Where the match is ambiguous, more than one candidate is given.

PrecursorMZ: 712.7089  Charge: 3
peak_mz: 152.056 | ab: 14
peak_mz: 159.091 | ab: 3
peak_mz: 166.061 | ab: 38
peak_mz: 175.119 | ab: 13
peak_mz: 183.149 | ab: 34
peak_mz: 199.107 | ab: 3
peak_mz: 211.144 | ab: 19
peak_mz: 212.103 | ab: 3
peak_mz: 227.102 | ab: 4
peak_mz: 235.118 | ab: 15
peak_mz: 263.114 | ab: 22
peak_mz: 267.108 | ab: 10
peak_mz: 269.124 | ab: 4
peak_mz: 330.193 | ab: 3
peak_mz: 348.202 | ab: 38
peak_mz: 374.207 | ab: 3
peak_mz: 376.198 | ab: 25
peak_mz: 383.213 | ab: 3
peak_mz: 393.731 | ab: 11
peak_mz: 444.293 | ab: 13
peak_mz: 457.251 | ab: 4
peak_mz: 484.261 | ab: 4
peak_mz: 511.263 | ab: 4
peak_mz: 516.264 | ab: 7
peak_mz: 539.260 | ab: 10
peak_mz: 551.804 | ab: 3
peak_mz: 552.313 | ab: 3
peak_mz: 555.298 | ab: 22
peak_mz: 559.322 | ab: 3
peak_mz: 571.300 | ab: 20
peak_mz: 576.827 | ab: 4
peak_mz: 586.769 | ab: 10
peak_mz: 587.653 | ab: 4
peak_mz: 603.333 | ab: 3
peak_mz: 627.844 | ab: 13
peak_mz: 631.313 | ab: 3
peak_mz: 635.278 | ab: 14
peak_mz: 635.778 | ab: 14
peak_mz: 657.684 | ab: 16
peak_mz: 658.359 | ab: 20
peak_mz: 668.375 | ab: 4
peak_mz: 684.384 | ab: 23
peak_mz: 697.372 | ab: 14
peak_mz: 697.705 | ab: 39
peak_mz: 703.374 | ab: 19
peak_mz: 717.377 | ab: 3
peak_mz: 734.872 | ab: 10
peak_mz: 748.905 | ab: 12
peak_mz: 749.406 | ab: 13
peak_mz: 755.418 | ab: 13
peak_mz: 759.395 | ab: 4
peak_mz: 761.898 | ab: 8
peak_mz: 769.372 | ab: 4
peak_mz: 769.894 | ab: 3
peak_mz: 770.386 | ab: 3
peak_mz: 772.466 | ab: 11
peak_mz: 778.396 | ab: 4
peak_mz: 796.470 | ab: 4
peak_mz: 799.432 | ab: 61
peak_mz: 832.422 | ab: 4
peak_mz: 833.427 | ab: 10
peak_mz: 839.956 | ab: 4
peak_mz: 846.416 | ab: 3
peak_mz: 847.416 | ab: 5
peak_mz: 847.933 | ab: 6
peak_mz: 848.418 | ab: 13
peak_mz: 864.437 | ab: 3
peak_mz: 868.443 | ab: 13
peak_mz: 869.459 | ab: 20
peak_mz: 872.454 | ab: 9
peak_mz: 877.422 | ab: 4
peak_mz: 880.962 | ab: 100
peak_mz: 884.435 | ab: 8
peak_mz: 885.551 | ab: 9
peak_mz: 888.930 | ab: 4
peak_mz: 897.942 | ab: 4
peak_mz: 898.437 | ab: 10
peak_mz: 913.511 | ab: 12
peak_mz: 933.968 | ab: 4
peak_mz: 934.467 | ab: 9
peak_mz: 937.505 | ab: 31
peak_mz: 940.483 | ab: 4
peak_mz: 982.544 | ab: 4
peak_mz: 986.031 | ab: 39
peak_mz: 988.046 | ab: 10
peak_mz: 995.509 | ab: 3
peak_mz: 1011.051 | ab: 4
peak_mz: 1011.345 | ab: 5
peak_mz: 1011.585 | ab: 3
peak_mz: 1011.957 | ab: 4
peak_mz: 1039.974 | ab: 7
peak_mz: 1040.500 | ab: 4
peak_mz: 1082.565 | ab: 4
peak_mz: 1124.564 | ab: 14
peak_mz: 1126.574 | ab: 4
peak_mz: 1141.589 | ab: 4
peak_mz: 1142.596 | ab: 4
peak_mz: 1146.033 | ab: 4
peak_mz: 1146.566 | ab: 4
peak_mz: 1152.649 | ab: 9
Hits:
1. (+27.99)-HPIYTELLPEEARDVIGR	high, 90%
PTMs: formylation on the N-terminus; Chemical formula: C95H150N26O30; Mass error: +1.8 ppm; Explained intensity: 55%; Bonds covered: 12 of 17; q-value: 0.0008; Protein match: Arginine N-succinyltransferase, beta chain (CCNA_01678, A0A0H3CA03); Position in protein: 210-227; Taxon: Caulobacter vibrioides; Measured neutral mass: 2135.105 Da
Fragment annotation:
166.061 → b1
175.119 → y1
183.149 → PI-CO internal
199.107 → PE-CO internal
211.144 → PI internal
227.102 → PE internal
235.118 → a2
263.114 → b2
348.202 → a3
374.207 → PIY internal
376.198 → b3
393.731 → y7++
444.293 → y4
511.263 → a4
539.260 → b4
559.322 → y5
571.300 → y10++
627.844 → y11++
657.684 → y17+++
684.384 → y12++
717.377 → PIYTEL internal
748.905 → y13++
749.406 → y13++ iso1
799.432 → y14++
872.454 → y15-NH3++
880.962 → y15++
937.505 → y16++
986.031 → y17++
995.509 → b8
1124.564 → y10-NH3
1141.589 → y10
1142.596 → y10 iso1

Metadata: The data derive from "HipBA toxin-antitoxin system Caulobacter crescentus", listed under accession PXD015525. The biological source of the sample is Caulobacter vibrioides NA1000. The sample: strain: NA1000; material: cells; genotype: wild type; time: exponential phase; medium: PYE; extract: SCX fraction, IMAC phosphopeptide enrichment. Enzymatic digestion was performed using trypsin. The instrument was Q Exactive, and the fragmentation method was HCD.